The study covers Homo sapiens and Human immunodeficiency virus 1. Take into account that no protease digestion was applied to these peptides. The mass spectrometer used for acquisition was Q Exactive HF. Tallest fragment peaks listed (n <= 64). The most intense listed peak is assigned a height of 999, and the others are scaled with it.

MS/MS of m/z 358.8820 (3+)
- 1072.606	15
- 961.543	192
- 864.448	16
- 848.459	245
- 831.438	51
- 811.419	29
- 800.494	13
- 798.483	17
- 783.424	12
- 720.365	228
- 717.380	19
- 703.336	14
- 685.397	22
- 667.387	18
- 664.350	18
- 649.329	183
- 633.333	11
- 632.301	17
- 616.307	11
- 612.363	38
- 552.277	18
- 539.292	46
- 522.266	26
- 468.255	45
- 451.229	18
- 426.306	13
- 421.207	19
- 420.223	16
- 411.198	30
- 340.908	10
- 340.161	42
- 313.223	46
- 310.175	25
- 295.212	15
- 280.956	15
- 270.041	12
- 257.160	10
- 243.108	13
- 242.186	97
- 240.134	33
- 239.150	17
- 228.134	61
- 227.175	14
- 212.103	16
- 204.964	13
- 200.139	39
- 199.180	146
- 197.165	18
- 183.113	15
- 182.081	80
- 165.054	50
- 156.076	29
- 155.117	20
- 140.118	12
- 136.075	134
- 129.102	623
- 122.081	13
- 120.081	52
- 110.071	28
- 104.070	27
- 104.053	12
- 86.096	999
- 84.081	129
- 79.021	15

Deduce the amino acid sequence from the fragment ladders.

The precursor's neutral mass is 1073.624 Da, given m/z 358.8820 and charge 3+.

y series, C-terminal residue first, counted from water plus a proton (19.018):
y1 182.081: +163.063 = Y
y2 310.175: +128.094 = K
y4 552.277: +242.102 = tentatively N + Q, order unknown
y5 649.329: +97.052 = P
y6 720.365: +71.036 = A
y7 848.459: +128.094 = K
y8 961.543: +113.084 = L/I
MH+ minus the last y ion: 113.09 = L/I

b ladder, starting at 1.007 for a proton, read from the N-terminus:
b2 227.175: +226.168 = tentatively L/I + L/I
b4 426.306: +199.131 = tentatively A + K, order unknown

So far the sequence reads LLKAP[242.102 Da]KY, with masses in place of the unread parts. L = Leu or Ile.

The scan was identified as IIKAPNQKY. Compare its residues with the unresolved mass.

Gap 242.102 -> NQ (242.102)
Whole peptide: calculated 1073.623 Da, measured 1073.624.

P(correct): 99%
Assigned peaks:
m/z 182.081: y1
m/z 310.175: y2
m/z 552.277: y4
m/z 649.329: y5
m/z 720.365: y6
m/z 848.459: y7
m/z 961.543: y8
m/z 227.175: b2
m/z 426.306: b4
m/z 420.223: y3-H2O
m/z 421.207: y3-NH3
m/z 632.301: y5-NH3
m/z 703.336: y6-NH3
m/z 831.438: y7-NH3
m/z 199.180: a2
m/z 200.139: internal KA
m/z 212.103: internal PN
m/z 242.186: internal IK
m/z 243.108: internal NQ
m/z 257.160: internal QK
m/z 313.223: internal IKA
m/z 340.161: internal PNQ
m/z 411.198: internal APNQ
m/z 468.255: internal PNQK
m/z 84.081: K-NH3 immonium
m/z 86.096: L/I immonium
m/z 136.075: Y immonium